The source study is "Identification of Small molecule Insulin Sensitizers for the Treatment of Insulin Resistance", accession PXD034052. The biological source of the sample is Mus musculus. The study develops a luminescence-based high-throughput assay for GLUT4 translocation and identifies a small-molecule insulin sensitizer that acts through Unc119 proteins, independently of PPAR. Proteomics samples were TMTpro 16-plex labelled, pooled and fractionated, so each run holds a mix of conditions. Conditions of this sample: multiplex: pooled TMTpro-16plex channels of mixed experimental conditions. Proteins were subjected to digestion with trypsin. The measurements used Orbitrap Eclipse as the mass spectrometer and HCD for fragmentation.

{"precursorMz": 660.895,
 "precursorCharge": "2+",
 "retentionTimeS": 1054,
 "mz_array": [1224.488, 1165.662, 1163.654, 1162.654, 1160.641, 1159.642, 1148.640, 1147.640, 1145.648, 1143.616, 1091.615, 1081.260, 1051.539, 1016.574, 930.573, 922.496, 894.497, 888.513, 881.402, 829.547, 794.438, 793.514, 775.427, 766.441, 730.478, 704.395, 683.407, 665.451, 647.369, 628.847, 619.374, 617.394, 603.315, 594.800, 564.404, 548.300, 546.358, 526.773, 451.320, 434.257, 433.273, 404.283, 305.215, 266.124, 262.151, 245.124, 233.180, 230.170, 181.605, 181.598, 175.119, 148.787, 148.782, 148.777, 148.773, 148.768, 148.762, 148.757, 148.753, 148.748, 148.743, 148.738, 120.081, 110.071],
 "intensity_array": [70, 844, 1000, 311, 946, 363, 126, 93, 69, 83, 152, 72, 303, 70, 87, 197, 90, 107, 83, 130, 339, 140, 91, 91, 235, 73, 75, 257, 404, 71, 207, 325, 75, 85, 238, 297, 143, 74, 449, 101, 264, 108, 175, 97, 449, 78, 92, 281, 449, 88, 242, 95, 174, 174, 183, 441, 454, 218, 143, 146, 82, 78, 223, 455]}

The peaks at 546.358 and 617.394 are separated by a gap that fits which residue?
The separation is 71.036, consistent with alanine (A) at residue mass 71.037.

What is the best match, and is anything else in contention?
[TMTpro]-QIAIVTESR
Probability correct: 0.99

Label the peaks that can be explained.
y1 175.119; y2-NH3 245.124; y2 262.151; cleaved tag 305.215; b1 433.273; b2 546.358; b3 617.394; y6 704.395; b4 730.478; y7 775.427; b5 829.547; y8 888.513